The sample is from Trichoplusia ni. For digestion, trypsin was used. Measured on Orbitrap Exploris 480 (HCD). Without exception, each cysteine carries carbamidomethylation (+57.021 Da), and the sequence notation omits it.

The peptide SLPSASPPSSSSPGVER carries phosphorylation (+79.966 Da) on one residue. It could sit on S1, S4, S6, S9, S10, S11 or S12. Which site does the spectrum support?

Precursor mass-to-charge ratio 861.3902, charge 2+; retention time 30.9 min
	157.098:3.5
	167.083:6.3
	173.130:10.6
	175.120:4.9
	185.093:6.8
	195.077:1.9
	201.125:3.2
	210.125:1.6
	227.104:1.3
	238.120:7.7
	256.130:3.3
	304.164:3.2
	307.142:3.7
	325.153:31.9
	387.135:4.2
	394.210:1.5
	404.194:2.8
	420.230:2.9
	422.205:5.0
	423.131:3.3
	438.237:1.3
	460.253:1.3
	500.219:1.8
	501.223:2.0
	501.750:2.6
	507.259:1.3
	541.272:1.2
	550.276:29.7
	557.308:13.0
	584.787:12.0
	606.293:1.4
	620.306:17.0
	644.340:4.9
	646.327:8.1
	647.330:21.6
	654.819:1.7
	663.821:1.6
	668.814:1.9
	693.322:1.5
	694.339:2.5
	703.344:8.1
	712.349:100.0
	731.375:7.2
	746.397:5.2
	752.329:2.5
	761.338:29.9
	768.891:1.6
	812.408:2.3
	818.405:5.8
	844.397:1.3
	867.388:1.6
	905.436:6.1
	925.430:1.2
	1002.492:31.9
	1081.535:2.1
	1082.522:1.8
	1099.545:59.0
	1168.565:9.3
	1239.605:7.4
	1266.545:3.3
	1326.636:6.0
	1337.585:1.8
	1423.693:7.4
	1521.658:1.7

Agreement with y12 at 1266.545 and y13 at 1337.585 is found for S6 but not for S4. The fragment evidence, y11++ at 550.276, y10 at 1002.492 and y11 at 1099.545, agrees with S6 but not with S9. On the basis of y11++ at 550.276, y10 at 1002.492 and y11 at 1099.545, the site that fits is S6, not S10. Modified at S6: SLPSAS(ph)PPSSSSPGVER.

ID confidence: 0.99
Peak annotations: y15-H3PO4++ at 712.35, y11 at 1099.55, y10 at 1002.49, y15++ at 761.34, y11++ at 550.28, y13-H3PO4++ at 620.31, y5 at 557.31, y12-H3PO4++ at 584.79, a2 at 173.13, y12-H3PO4 at 1168.57, int PSA-H2O at 238.12, y13-H3PO4 at 1239.61, y15-H3PO4 at 1423.69, y7 at 731.38, int PS at 185.09, int PS-H2O at 167.08, y9 at 905.44, y14-H3PO4 at 1326.64, y8 at 818.41, y6 at 644.34, y1 at 175.12, int GV at 157.10, int PSAS(ph) at 423.13, int PSA at 256.13, y12 at 1266.55, b2 at 201.13, y2 at 304.16, y10++ at 501.75, y15-H2O++ at 752.33, precursor-H3PO4++ at 812.41, y11-H2O at 1081.54, y13 at 1337.59, y11-NH3 at 1082.52, y15 at 1521.66, y14-H3PO4++ at 663.82, y16-H3PO4++ at 768.89, y4 at 460.25, b5-H2O at 438.24, y11-H2O++ at 541.27